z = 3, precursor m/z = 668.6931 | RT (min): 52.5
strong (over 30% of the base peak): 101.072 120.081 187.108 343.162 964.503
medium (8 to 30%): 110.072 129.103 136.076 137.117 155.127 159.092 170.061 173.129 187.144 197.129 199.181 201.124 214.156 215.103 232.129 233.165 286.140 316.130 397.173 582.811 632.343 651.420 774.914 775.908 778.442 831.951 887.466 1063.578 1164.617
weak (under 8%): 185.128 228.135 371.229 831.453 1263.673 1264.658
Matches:
#1 DVQIGDIVTVGEC[Carbamidomethyl]R[Label:13C(6)15N(4)]PLSK[Label:13C(6)15N(2)] - very strong, 99%
Molecular formula: C72[13C]12H144N18[15N]6O29S
Calculated monoisotopic mass: 2003.0476 Da
Bonds covered: 9 of 17
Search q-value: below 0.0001
Source protein: Small ribosomal subunit protein uS17 (RPS11, P62280)
Position in protein: 119-136
Residues whose order the peaks leave open: D1-V2, G5-I7, G11-E12, C13-S17
Assignments: 187.108 (a2), 964.503 (y8), 101.072 (imm(Q)), 343.162 (b3), 215.103 (b2), 286.140 (internal-IGD), 1164.617 (y10), 582.811 (y10++), 774.914 (y14++), 173.129 (internal-VT-CO), 201.124 (internal-VT), 1063.578 (y9), 137.117 (y1-H2O), 778.442 (y6), 632.343 (y11++), 155.127 (y1), 831.951 (y15++ iso1), 1263.673 (y11), 228.135 (internal-VQ), 831.453 (y15++)

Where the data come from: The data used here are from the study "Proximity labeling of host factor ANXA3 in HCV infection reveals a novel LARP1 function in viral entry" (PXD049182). Experimental condition: organism: Homo sapiens; hepatitis C virus; strain: Huh7.5; material: cell lysate streptavidin pull-down; extract: biotinylated proteins, streptavidin enrichment, in-gel trypsin digest. The enzyme used for digestion was trypsin. Spectra were recorded on Q Exactive using HCD fragmentation.